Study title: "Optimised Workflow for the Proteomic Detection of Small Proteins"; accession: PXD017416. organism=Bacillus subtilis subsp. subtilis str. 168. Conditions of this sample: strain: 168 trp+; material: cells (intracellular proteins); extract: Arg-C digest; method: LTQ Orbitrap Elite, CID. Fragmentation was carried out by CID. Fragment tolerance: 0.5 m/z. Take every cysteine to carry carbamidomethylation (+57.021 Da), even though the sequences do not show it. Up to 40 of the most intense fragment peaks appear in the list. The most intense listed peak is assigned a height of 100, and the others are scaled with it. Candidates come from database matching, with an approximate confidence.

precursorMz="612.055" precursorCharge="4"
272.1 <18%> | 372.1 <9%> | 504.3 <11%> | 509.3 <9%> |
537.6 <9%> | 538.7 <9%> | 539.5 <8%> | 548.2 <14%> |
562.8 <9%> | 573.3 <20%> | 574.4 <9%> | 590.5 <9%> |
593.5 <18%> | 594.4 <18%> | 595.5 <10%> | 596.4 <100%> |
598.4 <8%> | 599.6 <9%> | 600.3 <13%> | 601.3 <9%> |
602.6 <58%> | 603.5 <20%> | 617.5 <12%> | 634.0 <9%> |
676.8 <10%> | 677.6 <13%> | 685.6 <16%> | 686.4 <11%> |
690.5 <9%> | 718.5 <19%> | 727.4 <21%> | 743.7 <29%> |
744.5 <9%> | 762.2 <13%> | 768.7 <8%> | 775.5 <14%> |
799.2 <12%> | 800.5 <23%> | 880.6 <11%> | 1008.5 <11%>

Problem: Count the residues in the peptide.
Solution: 22 amino acid residues.

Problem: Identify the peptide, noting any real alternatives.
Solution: RFTVLTKDDSSAFGAYLHM[+15.9949]GGR (confidence 98%)

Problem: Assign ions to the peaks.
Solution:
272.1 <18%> ? | 372.1 <9%> ? | 504.3 <11%> b4 | 509.3 <9%> ? |
537.6 <9%> ? | 538.7 <9%> ? | 539.5 <8%> ? | 548.2 <14%> ? |
562.8 <9%> ? | 573.3 <20%> y5 | 574.4 <9%> y5 isotope | 590.5 <9%> ? |
593.5 <18%> ? | 594.4 <18%> ? | 595.5 <10%> ? | 596.4 <100%> ? |
598.4 <8%> y11^2+ | 599.6 <9%> ? | 600.3 <13%> ? | 601.3 <9%> ? |
602.6 <58%> ? | 603.5 <20%> ? | 617.5 <12%> b5 | 634.0 <9%> ? |
676.8 <10%> ? | 677.6 <13%> ? | 685.6 <16%> y13^2+ | 686.4 <11%> y6 |
690.5 <9%> a6 | 718.5 <19%> b6 | 727.4 <21%> ? | 743.7 <29%> ? |
744.5 <9%> ? | 762.2 <13%> ? | 768.7 <8%> ? | 775.5 <14%> ? |
799.2 <12%> b15^2+ | 800.5 <23%> y15^2+ | 880.6 <11%> b16^2+ | 1008.5 <11%> ?

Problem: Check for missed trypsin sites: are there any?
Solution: Missed cleavage count: 2; located after R1 and K7.

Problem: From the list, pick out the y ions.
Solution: y5, y6, y11, y13 and y15.